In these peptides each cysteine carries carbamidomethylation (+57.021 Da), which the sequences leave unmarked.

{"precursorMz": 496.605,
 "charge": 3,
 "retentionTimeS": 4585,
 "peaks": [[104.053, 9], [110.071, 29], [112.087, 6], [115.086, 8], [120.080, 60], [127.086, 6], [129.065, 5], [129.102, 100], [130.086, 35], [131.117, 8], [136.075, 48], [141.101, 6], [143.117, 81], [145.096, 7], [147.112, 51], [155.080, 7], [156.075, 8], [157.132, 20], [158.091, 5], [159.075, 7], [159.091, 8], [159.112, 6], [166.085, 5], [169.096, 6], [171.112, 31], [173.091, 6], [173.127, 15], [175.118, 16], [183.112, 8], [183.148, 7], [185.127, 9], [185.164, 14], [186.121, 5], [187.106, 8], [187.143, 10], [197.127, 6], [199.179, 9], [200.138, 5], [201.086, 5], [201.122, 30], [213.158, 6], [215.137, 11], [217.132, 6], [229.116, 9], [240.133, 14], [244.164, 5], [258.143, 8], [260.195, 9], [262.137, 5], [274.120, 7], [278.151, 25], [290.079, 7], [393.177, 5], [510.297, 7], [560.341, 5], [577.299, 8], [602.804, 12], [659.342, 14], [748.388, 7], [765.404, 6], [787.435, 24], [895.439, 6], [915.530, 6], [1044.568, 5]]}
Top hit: AVLCEKPIALDMK
Probability: 99%
Modified residues: only the fixed ones; Calculated mass: 1486.7888 Da; Explained intensity: 44%; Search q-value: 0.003; Residues the ladder does not order: A1-V2, P7-I8, A9-L10
Labelled peaks: 104.053 imm M, 129.102 y1-18, 130.086 y1-17, 143.117 a2, 147.112 y1, 171.112 b2, 278.151 y2, 393.177 y3, 577.299 y5, 602.804 y10(2+), 659.342 y11(2+), 787.435 y7, 915.530 y8, 1044.568 y9

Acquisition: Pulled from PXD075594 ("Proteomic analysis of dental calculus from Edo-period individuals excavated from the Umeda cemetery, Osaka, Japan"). Sample conditions: organism: Homo sapiens; material: dental calculus (archaeological). Digestion enzyme: trypsin. Spectra were recorded on Q Exactive Plus using HCD fragmentation.